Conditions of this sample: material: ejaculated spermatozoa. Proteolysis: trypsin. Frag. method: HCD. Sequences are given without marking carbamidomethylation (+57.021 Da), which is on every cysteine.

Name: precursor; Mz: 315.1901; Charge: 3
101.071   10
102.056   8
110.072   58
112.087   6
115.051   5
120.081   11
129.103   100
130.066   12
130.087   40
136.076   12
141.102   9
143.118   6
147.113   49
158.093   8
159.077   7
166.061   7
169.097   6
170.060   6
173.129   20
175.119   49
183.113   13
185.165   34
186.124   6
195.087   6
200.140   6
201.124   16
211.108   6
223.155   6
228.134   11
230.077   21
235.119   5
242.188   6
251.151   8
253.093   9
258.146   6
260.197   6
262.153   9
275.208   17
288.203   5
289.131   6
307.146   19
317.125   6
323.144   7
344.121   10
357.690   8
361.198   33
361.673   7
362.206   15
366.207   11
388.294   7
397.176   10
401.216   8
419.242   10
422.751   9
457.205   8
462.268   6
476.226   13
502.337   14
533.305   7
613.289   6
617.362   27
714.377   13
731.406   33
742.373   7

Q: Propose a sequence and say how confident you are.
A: VLNDNIKK, probability 99%

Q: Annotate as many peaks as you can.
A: y1 at 147.113 | y2 at 275.208 | y3 at 388.294 | y4 at 502.337 | y5 at 617.362 | y6 at 731.406 | y6^2 at 366.207 | y7^2 at 422.751 | y1-H2O at 129.103 | y1-NH3 at 130.087 | y6-NH3 at 714.377 | y6-NH3^2 at 357.690 | a2 at 185.165 | int. NDN at 344.121 | int. LNDN at 457.205